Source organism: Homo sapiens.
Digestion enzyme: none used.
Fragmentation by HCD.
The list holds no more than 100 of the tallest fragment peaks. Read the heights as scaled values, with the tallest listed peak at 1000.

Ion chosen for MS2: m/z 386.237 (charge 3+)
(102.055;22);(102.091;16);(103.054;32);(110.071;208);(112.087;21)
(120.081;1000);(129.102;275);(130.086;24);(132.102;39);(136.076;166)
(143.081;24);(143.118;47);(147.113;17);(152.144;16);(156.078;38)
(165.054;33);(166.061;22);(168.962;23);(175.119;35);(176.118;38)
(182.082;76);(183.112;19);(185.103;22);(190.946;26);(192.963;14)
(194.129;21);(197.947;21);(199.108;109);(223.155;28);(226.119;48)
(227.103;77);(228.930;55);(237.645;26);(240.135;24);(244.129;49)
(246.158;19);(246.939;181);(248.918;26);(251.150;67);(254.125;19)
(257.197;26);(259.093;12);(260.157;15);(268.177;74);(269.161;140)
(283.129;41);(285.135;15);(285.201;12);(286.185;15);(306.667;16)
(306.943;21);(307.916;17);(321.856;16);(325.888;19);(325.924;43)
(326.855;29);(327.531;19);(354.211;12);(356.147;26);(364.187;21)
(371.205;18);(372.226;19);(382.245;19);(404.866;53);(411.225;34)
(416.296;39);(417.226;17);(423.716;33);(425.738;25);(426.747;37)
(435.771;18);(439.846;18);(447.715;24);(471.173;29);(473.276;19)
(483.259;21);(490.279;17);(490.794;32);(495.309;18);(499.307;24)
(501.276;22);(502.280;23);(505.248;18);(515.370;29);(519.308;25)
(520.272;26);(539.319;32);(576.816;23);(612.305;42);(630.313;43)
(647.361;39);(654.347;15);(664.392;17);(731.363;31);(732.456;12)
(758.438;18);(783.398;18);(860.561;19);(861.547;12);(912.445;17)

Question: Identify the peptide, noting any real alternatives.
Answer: KRFSQKIHL
Probability: 99%
Alternative assignments: none

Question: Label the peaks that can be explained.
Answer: 110.071: immonium H | 112.087: immonium R-NH3 | 120.081: immonium F | 132.102: y1+ | 251.150: b4-H2O++ | 260.157: b4++ | 268.177: b2-NH3+ | 269.161: y2+ | 285.201: b2+ | 354.211: y6-H2O++ | 382.245: y3+ | 435.771: b7-H2O++ | 502.280: b4-NH3+ | 519.308: b4+ | 647.361: b5+ | 758.438: b6-NH3+